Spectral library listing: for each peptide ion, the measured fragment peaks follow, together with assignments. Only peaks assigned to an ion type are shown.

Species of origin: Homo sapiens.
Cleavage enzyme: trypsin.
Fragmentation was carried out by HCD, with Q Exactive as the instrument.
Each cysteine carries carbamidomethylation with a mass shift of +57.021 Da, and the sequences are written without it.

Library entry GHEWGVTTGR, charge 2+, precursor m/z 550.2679
(110.071,18) = imm H
(158.092,4) = y1-NH3
(167.093,27) = a2
(175.119,11) = y1
(195.088,100) = b2
(215.114,2) = y2-NH3
(232.140,2) = y2
(267.108,5) = int HE
(296.135,3) = a3
(306.119,14) = b3-H2O
(316.161,2) = y3-NH3
(324.130,48) = b3
(333.187,3) = y3
(417.210,3) = y4-NH3
(434.236,11) = y4
(482.214,3) = a4
(510.209,3) = b4
(521.756,7) = y9++
(533.303,6) = y5
(541.261,3) = precursor-H2O++
(567.231,3) = b5
(590.324,48) = y6
(666.298,2) = b6
(758.392,2) = y7-H2O
(759.374,4) = y7-NH3
(776.403,86) = y7
(887.435,11) = y8-H2O
(905.445,95) = y8
Conf.: 99%

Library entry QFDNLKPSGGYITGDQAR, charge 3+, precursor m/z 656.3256
(101.071,7) = a1
(120.081,12) = imm F
(136.076,41) = imm Y
(175.119,12) = y1
(185.092,4) = int PS
(230.077,9) = int DN
(248.139,10) = a2
(299.135,5) = int PSGG
(324.159,4) = y6++
(374.214,20) = y3
(462.198,9) = int PSGGY
(487.192,7) = b4-H2O
(488.175,7) = b4-NH3
(489.241,7) = y4
(546.262,43) = y5
(595.284,4) = b11-H2O++
(600.277,13) = b5-H2O
(601.259,12) = b5-NH3
(611.297,10) = y12++
(647.309,100) = y6
(650.321,10) = precursor-H2O+++
(675.338,4) = y13++
(728.372,7) = b6-H2O
(760.393,27) = y7
(846.416,4) = y16++
(923.457,4) = y8
(980.480,5) = y9
(1027.483,7) = b10-NH3
(1037.500,8) = y10
(1124.531,10) = y11
(1190.551,7) = b11-NH3
(1221.584,33) = y12
Conf.: 99%

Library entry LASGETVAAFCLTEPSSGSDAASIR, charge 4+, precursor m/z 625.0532
(102.055,16) = imm E
(120.081,100) = imm F
(133.043,39) = imm C(cam)
(145.061,10) = int SG
(157.097,15) = int PS-CO
(157.133,26) = a2
(159.076,8) = int AS
(167.081,8) = int PS-H2O
(175.119,21) = y1
(185.092,21) = int PS
(185.128,23) = b2
(203.103,8) = int ET-CO
(213.087,9) = int ET-H2O
(231.097,13) = int ET
(246.127,19) = int CL-CO
(274.103,9) = int SGE
(274.121,14) = int CL
(288.203,10) = y2
(308.106,17) = int FC
(375.234,42) = y3
(379.142,8) = int AFC
(423.210,10) = y9-H2O++
(446.272,70) = y4
(458.226,7) = b5
(515.250,16) = y11-H2O++
(517.308,71) = y5
(524.256,57) = y11++
(531.204,14) = int PSSGSD
(541.261,16) = b6-H2O
(559.271,14) = b6
(632.335,45) = y6
(640.329,17) = b7-H2O
(658.340,20) = b7
(711.366,15) = b8-H2O
(719.367,27) = y7
(729.377,23) = b8
(776.389,49) = y8
(782.401,19) = b9-H2O
(800.413,24) = b9
(845.410,9) = y9-H2O
(863.420,52) = y9
(929.475,7) = b10-H2O
(932.441,10) = y10-H2O
(950.452,39) = y10
(1011.483,11) = y20-H2O++
(1029.494,24) = y11-H2O
(1047.504,90) = y11
(1176.546,10) = y12
(1277.595,12) = y13
Conf.: 99%

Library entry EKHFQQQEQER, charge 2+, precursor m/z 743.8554
(110.071,22) = imm H
(175.119,22) = y1
(240.134,17) = b2-H2O
(257.139,6) = int HF-CO
(285.134,16) = int HF
(304.162,5) = y2
(377.193,15) = b3-H2O
(395.205,9) = b3
(432.219,9) = y3
(524.262,6) = b4-H2O
(542.272,8) = b4
(546.755,2) = y8++
(561.262,6) = y4
(606.280,4) = y9-H2O++
(606.774,6) = y9-NH3++
(615.285,100) = y9++
(652.318,3) = b5-H2O
(670.326,4) = b5
(670.819,3) = y10-NH3++
(679.333,13) = y10++
(689.320,13) = y5
(734.848,50) = precursor-H2O++
(780.372,2) = b6-H2O
(799.367,5) = y6-H2O
(800.350,3) = y6-NH3
(817.378,25) = y6
(927.429,5) = y7-H2O
(928.410,9) = y7-NH3
(945.436,53) = y7
(1075.474,4) = y8-NH3
(1092.504,81) = y8
(1229.564,19) = y9
Conf.: 99%

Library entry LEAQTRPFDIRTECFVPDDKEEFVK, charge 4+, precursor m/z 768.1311
(102.055,4) = imm E
(120.081,85) = imm F
(129.102,26) = y1-H2O
(130.086,22) = y1-NH3
(147.113,30) = y1
(213.087,8) = int PD
(215.139,36) = a2
(243.134,29) = b2
(246.181,8) = y2
(328.114,8) = int PDD
(390.218,6) = y6++
(393.249,8) = y3
(447.731,21) = y7++
(456.208,9) = int PDDK
(522.292,11) = y4
(544.766,4) = y9-H2O++
(553.771,65) = y9++
(573.282,8) = b14+++
(585.251,5) = int PDDKE
(633.323,5) = y5-H2O
(651.334,16) = y5
(671.331,13) = y16+++
(699.379,4) = b6
(714.293,11) = int PDDKEE
(779.407,12) = b13++
(859.419,57) = b14++
(894.456,15) = y7
(932.953,67) = b15++
(943.127,11) = y23+++
(943.462,22) = y23+++ isotope
(982.487,37) = b16++
(982.988,50) = b16++ isotope
(986.142,8) = y24+++
(1006.493,5) = y16++
(1006.993,7) = y16++ isotope
(1009.483,15) = y8
(1058.525,67) = b9
(1088.527,21) = b18++
(1106.535,100) = y9
(1146.042,6) = b19++
Conf.: 99%